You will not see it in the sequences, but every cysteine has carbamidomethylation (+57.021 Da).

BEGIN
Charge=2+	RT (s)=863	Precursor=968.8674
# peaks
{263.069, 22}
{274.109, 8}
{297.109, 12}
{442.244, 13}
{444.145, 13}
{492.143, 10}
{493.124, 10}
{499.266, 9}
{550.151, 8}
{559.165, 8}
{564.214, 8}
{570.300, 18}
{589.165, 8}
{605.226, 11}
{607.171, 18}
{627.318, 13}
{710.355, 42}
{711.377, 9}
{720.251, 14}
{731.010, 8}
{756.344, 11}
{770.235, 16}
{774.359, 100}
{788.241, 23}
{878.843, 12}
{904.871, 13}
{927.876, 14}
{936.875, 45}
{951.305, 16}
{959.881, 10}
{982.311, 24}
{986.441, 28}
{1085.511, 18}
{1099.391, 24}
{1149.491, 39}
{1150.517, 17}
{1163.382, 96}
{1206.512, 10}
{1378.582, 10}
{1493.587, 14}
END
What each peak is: 774.36: b(10), 1163.38: y(10), 936.88: precursor-CH4SO^2, 710.36: b(10)-CH4SO, 1149.49: b(13), 986.44: b(12), 1099.39: y(10)-CH4SO, 788.24: y(7), 263.07: internal DM(ox), 570.30: b(8), 951.31: y(8), 770.24: y(7)-H2O, 1493.59: b(17), 442.24: b(6), 627.32: b(9), 444.15: y(3), 297.11: y(2), 756.34: b(10)-H2O, 1206.51: b(14), 959.88: precursor-H2O^2, 1378.58: b(16), 493.12: internal DDM(ox)D, 499.27: b(7), 559.17: y(4)
Call: AKGGGAGAGM(ox)PDYGGDDM(ox)DY (0.99)
Modified residues: oxidation on M10 and oxidation on M18
Formula: C78H113N21O33S2
Monoisotopic mass: 1935.7251 Da
Error: -2.5 ppm
Matched intensity: 75%
Cleavages seen: 11 of 19
Species: Myxococcus xanthus
Precursor neutral mass: 1935.720 Da
Residues the ladder does not order: A1-A6, P11-D12, G15-D16, D19-Y20

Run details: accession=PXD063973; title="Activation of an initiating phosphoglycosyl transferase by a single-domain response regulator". Species: Myxococcus xanthus DK 1622. Experimental condition: strain: DK1622 background; material: cells. Cleavage enzyme: trypsin. Fragmentation was carried out by HCD, with Orbitrap Exploris 480 as the instrument.